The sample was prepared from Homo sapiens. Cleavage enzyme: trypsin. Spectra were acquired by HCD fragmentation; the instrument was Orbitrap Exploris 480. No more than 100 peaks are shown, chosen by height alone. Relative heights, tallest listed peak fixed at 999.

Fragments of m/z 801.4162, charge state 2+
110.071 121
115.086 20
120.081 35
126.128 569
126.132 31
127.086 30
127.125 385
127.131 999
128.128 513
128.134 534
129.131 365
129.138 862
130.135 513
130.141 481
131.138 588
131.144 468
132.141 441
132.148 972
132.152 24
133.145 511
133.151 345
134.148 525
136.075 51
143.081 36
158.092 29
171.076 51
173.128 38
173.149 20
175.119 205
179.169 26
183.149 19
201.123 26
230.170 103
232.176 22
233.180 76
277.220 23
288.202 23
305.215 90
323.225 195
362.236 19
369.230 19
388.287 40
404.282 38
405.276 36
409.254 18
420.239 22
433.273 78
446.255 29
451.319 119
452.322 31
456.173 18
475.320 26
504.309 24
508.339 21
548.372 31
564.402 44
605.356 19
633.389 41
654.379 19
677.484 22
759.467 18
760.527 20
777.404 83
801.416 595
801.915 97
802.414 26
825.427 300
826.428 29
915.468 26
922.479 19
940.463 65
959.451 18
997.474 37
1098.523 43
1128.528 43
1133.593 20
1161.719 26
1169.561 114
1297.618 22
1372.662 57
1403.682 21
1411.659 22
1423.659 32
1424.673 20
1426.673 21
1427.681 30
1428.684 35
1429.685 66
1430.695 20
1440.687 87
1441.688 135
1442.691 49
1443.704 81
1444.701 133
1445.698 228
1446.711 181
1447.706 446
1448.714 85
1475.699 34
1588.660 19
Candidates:
  [TMTpro]-QATGDYMGVSLR (99%)
Molecular formula: C62[13C]7H113N17[15N]2O22S; Theoretical neutral mass: 1600.8204 Da; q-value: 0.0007; Protein: Laminin subunit alpha-5 (LAMA5, O15230); Position in protein: 2789-2800; Precursor neutral mass: 1600.818 Da; Order taken from the database: G4-D5, M7-G8, V9-S10
Ion assignments: tag reporter at 126.128 | tag reporter at 126.132 | tag reporter at 127.125 | tag reporter at 127.131 | tag reporter at 128.128 | tag reporter at 128.134 | tag reporter at 129.131 | tag reporter at 129.138 | tag reporter at 130.135 | tag reporter at 130.141 | tag reporter at 131.138 | tag reporter at 131.144 | tag reporter at 132.141 | tag reporter at 132.148 | tag reporter at 132.152 | tag reporter at 133.145 | tag reporter at 133.151 | tag reporter at 134.148 | imm Y at 136.075 | y1-NH3 at 158.092 | y1 at 175.119 | y2 at 288.202 | whole tag at 305.215 | a1 at 405.276 | b1 at 433.273 | b2 at 504.309 | b3 at 605.356 | b5 at 777.404 | parent++ at 801.416 | parent++ isotope at 801.915 | parent++ 2nd isotope at 802.414 | y7 at 825.427 | y7 isotope at 826.428 | b6 at 940.463 | y9 at 997.474 | y10 at 1098.523 | b8 at 1128.528 | y11 at 1169.561